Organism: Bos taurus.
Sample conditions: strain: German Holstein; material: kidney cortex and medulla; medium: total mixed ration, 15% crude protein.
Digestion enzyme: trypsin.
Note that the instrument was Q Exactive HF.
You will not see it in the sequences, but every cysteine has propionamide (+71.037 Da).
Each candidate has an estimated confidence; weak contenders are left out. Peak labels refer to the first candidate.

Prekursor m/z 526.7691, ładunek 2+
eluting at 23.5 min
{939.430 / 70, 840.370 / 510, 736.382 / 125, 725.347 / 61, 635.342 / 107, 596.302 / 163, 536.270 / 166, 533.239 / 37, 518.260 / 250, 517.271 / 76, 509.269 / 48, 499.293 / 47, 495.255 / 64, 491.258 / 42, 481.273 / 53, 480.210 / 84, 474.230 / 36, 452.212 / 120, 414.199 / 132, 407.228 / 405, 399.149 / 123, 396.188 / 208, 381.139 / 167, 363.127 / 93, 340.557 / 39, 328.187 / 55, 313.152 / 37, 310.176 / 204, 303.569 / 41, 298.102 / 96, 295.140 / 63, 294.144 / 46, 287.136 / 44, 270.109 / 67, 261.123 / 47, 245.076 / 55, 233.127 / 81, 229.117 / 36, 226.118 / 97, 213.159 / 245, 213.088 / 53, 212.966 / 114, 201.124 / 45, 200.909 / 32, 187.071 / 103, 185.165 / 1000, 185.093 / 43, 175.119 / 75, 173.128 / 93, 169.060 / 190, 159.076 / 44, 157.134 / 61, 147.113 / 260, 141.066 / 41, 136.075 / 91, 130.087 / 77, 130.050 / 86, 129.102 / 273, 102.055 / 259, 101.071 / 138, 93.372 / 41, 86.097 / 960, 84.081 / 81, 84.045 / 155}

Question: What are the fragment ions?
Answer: 147.113 y1; 310.176 y2; 495.255 y4; 596.302 y5; 725.347 y6; 840.370 y7; 939.430 y8; 213.159 b2; 328.187 b3; 129.102 y1-H2O; 130.087 y1-NH3; 185.165 a2; 141.066 internal TG-H2O; 159.076 internal TG; 245.076 internal DE; 287.136 internal TGQ; 84.045 imm. E-H2O; 84.081 imm. K-NH3; 86.097 imm. L/I; 101.071 imm. Q; 102.055 imm. E; 136.075 imm. Y

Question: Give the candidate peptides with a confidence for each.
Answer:
  LVDETGQYK - almost certain
Likely co-fragmented peptide: EGETVEPYK/2 at m/z 526.25, with 187.071 b2; 407.228 y3; 536.270 y4; 635.342 y5; 736.382 y6